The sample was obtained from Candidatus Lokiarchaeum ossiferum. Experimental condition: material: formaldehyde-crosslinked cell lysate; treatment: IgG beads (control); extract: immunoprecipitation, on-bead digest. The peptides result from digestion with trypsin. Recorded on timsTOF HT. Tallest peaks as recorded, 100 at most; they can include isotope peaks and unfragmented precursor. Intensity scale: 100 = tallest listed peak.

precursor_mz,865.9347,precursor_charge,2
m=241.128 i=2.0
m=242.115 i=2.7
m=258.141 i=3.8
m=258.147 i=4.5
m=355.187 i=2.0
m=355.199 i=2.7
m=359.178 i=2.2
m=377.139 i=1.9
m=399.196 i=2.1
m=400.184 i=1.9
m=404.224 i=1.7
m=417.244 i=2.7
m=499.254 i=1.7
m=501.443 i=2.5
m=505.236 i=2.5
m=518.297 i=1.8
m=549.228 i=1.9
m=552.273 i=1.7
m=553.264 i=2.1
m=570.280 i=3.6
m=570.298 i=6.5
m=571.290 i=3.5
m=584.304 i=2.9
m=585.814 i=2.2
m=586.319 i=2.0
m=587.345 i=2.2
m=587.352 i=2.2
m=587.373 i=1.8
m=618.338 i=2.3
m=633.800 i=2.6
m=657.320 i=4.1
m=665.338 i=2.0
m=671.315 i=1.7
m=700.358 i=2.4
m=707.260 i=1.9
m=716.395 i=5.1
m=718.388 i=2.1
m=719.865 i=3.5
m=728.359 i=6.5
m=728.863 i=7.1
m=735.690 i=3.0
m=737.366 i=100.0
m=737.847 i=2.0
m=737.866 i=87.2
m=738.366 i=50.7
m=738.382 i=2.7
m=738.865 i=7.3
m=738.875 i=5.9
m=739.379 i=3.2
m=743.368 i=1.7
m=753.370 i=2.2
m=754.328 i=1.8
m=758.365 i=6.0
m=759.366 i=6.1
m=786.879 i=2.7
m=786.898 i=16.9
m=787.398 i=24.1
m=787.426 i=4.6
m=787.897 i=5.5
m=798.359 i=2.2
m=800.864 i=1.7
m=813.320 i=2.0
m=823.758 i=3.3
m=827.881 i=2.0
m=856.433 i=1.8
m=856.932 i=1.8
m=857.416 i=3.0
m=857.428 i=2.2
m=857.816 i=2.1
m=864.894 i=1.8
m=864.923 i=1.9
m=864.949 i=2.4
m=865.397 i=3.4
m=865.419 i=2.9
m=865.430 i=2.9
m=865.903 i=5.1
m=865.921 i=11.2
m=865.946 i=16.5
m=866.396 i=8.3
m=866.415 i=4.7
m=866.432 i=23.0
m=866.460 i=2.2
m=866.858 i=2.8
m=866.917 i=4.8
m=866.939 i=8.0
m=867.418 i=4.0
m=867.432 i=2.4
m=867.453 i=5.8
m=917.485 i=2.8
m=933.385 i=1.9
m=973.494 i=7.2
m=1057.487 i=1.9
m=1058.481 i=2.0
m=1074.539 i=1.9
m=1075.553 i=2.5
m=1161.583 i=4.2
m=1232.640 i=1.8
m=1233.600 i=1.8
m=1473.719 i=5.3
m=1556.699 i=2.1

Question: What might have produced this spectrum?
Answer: SAVPSGASTGEAEAVELR
Confidence: near certain, 99%

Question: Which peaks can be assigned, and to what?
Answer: 242.115 is int. PSG; 258.147 is b3; 355.199 is b4; 400.184 is int. PSGAS; 417.244 is y3; 499.254 is b6; 552.273 is b7-H2O; 570.280 is b7; 587.352 is y5; 657.320 is b8; 716.395 is y6; 728.359 is y15-H2O^2; 728.863 is y15-NH3^2; 737.366 is y15^2; 737.866 is y15^2 isotope; 738.366 is y15^2 2nd isotope; 738.865 is y15^2 3rd isotope; 758.365 is b9; 786.898 is y16^2; 787.398 is y16^2 isotope; 787.426 is y7; 787.897 is y16^2 2nd isotope; 857.416 is prec-NH3^2; 973.494 is y9; 1074.539 is y10; 1161.583 is y11; 1473.719 is y15

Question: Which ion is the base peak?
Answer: The peak at m/z 737.366 is y15^2: the last 15 residues (PSGASTGEAEAVELR), charge 2+.

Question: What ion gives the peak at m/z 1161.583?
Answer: That's y11 at m/z 1161.583, in other words the last 11 residues (STGEAEAVELR), charge 1+.